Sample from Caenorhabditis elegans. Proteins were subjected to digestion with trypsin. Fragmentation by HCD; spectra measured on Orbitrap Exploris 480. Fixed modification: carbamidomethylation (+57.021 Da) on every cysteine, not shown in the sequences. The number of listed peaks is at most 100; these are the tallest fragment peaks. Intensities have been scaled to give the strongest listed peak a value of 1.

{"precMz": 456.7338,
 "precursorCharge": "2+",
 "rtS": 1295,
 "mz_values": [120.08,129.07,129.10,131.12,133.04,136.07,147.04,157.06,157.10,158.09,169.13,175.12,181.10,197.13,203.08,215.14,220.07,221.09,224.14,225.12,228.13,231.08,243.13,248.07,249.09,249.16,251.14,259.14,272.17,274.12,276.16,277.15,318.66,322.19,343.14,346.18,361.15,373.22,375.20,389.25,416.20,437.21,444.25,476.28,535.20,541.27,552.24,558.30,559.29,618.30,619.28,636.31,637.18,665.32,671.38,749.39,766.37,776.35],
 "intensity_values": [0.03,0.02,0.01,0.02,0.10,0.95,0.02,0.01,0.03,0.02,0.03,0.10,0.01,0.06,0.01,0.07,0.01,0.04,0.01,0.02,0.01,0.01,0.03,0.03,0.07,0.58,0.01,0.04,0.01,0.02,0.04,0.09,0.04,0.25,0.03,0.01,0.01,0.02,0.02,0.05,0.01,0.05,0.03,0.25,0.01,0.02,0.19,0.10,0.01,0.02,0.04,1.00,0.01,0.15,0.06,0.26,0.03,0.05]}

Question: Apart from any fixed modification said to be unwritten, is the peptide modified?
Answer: None.

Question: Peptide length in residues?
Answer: Residues: 7.

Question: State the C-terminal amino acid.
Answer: Arginine (R)

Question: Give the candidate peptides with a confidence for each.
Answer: YLCSITR - confident

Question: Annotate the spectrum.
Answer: {"636.31": "y5", "136.07": "imm Y", "249.16": "a2", "749.39": "y6", "476.28": "y4", "133.04": "imm C(cam)", "175.12": "y1", "277.15": "b2", "215.14": "int IT", "197.13": "int IT-H2O", "389.25": "y3", "276.16": "y2", "619.28": "b5-H2O", "318.66": "y5++", "259.14": "y2-NH3", "248.07": "int CS", "343.14": "int LCS-H2O", "618.30": "y5-H2O", "158.09": "y1-NH3", "375.20": "y6++", "274.12": "int LC", "361.15": "int LCS", "220.07": "int CS-CO"}

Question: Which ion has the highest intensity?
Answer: Peak at m/z 636.31, assigned y5: the last 5 residues (CSITR), charge 1+.

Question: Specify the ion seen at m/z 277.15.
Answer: Ion b2 is the peak at m/z 277.15: the first 2 residues (YL), charge 1+.

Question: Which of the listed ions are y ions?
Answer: y1, y2, y3, y4, y5 and y6.

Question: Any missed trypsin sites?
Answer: No.